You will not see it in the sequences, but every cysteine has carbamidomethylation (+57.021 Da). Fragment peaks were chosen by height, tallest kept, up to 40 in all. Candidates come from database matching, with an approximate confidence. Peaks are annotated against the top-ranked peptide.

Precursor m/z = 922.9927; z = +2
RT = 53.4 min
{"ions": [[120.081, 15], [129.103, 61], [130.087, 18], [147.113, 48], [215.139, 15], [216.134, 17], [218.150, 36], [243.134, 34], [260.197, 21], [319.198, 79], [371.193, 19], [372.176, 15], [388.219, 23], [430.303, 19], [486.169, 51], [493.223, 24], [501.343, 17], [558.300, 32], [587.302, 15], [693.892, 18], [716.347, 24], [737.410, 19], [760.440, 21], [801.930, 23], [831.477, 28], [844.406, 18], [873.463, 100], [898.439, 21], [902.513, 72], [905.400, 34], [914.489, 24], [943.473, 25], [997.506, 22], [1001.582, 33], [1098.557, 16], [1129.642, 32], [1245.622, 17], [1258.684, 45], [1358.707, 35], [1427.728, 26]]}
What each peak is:
| m/z | ion |
|---|---|
| 147.11 | y1 |
| 260.20 | y2 |
| 430.30 | y4 |
| 501.34 | y5 |
| 760.44 | y7 |
| 831.48 | y8 |
| 902.51 | y9 |
| 1001.58 | y10 |
| 1129.64 | y11 |
| 1258.68 | y12 |
| 693.89 | y13²⁺ |
| 737.41 | y14²⁺ |
| 801.93 | y15²⁺ |
| 243.13 | b2 |
| 372.18 | b3 |
| 587.30 | b5 |
| 716.35 | b6 |
| 844.41 | b7 |
| 943.47 | b8 |
| 129.10 | y1-H2O |
| 130.09 | y1-NH3 |
| 215.14 | a2 |
| 914.49 | parent-NH3²⁺ |
| 216.13 | int. SK |
Candidate: LEESKEQVAAMQAGLLK, firm, 99%
Elemental formula: C79H137N21O27S; Calculated monoisotopic mass: 1843.9713 Da; Explained intensity: 55%; Bonds covered: 13 of 16; From protein: E3 ubiquitin-protein ligase HECTD3 (HECTD3, Q5T447); Position in protein: 708-724; Protein's organism: Homo sapiens; Observed mass: 1843.971 Da; Order not fixed by the main ion series: L1-E2, M11-Q12, G14-L15

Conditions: Taxon: Homo sapiens. Cleaved with trypsin. Method used for fragmentation: HCD.